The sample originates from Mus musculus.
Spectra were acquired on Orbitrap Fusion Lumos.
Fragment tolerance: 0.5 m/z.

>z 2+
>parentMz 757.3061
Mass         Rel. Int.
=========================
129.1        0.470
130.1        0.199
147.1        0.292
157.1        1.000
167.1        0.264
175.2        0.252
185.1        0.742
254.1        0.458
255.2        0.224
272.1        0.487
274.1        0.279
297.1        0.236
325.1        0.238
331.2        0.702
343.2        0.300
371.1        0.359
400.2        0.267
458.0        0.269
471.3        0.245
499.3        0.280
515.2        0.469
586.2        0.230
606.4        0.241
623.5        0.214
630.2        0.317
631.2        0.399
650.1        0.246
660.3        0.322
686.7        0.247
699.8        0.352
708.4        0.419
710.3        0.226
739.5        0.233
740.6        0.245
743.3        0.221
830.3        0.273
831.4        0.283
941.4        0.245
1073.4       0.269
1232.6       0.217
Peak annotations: 147.1 -> y1, 331.2 -> y3, 185.1 -> b2, 272.1 -> b3, 343.2 -> b4, 458.0 -> b5, 586.2 -> b6, 129.1 -> y1-H2O, 400.2 -> y4-H3PO4, 515.2 -> y5-H3PO4, 630.2 -> y6-H3PO4, 743.3 -> y7-H3PO4, 830.3 -> y8-H3PO4, 1073.4 -> y10-H3PO4, 167.1 -> b2-H2O, 254.1 -> b3-H2O, 325.1 -> b4-H2O, 157.1 -> a2, 708.4 -> precursor-H3PO4²⁺
Candidate peptides:
- SPSADQSLDDS[Phospho]PSK [very high, 99%]
Modifications: phosphorylation on S11; Chemical formula: C57H93N16O30P; Calculated monoisotopic mass: 1512.5981 Da; Precursor error: -0.3 ppm; Taxon: Mus musculus; Measured neutral mass: 1512.598 Da; Order not shown by the fragments: S1-P2, S7-S11, P12-S13